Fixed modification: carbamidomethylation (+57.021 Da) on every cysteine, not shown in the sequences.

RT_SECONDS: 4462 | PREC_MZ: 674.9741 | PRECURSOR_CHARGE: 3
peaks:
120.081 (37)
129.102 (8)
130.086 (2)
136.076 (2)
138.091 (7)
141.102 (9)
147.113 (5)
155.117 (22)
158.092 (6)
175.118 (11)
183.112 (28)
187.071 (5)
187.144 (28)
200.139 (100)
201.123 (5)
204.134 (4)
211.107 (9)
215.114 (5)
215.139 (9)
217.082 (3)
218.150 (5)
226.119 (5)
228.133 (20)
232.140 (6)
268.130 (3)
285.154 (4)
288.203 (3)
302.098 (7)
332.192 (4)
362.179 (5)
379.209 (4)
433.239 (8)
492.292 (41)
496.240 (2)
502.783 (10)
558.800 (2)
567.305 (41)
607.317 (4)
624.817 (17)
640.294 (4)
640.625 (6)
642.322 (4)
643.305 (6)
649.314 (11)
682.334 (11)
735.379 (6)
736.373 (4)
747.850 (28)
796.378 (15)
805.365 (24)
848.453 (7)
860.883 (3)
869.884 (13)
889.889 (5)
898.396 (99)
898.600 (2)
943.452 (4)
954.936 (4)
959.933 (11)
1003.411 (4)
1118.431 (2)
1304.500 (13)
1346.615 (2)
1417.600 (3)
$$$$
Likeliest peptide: NLGEDMDDERLQDLFGR
Probability: 99%
Alternatives: nothing close
Modifications: none; Elemental formula: C83H131N25O32S; Mass error: -5.3 ppm; Share of listed intensity explained: 68%; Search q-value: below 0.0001; Protein's organism: Mus musculus; Order not fixed by the main ion series: none
Labelled peaks:
immonium F 120.081
y1-NH3 158.092
y1 175.118
internal-GE 187.071
a2 200.139
b2-NH3 211.107
y2-NH3 215.114
b2 228.133
y2 232.140
b3-NH3 268.130
b3 285.154
internal-GED 302.098
y3-NH3 362.179
y3 379.209
y4 492.292
y8 2+ 502.783
y9 2+ 567.305
y5 607.317
y10 2+ 624.817
y11 2+ 682.334
y6 735.379
y12 2+ 747.850
y13 2+ 805.365
y7 848.453
y14-H2O 2+ 860.883
y14 2+ 869.884
y15-NH3 2+ 889.889
y15 2+ 898.396
y16 2+ 954.936

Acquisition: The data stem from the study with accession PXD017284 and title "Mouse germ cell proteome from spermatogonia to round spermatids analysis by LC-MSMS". The sample was prepared from Mus musculus. Sample details: material: male germ cells; time: round spermatids; fraction: fraction 1. Proteolysis was carried out with trypsin. The measurements used Q Exactive HF as the mass spectrometer and HCD for fragmentation.